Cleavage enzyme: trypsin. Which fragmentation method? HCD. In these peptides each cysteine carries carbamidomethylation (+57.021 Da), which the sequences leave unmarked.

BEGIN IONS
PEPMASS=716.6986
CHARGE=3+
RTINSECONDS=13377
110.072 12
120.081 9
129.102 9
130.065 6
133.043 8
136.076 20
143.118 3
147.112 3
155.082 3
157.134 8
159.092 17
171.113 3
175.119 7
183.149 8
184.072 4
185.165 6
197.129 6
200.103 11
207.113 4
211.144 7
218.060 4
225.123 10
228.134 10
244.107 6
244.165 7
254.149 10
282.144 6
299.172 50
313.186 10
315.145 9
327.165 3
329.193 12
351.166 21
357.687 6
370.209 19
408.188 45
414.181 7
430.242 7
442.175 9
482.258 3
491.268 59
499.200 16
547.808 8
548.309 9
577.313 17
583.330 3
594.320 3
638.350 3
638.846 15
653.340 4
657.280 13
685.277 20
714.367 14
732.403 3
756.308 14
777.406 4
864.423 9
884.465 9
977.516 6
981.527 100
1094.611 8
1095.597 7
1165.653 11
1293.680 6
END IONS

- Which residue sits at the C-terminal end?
  R, arginine.

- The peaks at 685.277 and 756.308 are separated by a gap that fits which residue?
  Gap 71.031: alanine (A), residue mass 71.037.

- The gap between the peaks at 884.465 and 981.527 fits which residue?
  They sit 97.062 apart, and that matches proline (P) (residue mass 97.053).

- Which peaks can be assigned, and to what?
  981.527: y9+, 491.268: y9++, 299.172: internal AVQ, 685.277: b6+, 370.209: internal AVQA, 577.313: y5+, 159.092: imm(W), 499.200: b5+, 638.846: y12-NH3++, 714.367: y6+, 756.308: b7+, 657.280: a6+, 329.193: y3+, 110.072: imm(H), 200.103: internal QA, 1165.653: y11+, 228.134: internal VQ, 225.123: b2+, 254.149: a3+, 313.186: internal QAL, 884.465: y8+, 442.175: b4+, 315.145: internal GWA, 548.309: y10++ 13C, 120.081: imm(F), 547.808: y10++, 1094.611: y10+, 183.149: internal LP-CO, 133.043: imm(C(cam)), 211.144: internal LP, 430.242: y4+, 175.119: y1+, 414.181: a4+, 244.107: internal GW, 357.687: y6++, 197.129: a2+, 282.144: b3+, 653.340: internal PGLHFT, 207.113: b2-H2O+, 218.060: internal GC, 143.118: internal LG-CO, 583.330: y11++, 482.258: y9-H2O++, 171.113: internal LG, 732.403: y14++, 155.082: internal PG, 638.350: y12-H2O++

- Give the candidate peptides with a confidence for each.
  {"[Gln->pyro-Glu]-QLGCGWAVQALPGLHFTPGR": 0.99}

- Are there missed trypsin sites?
  Missed sites: 0.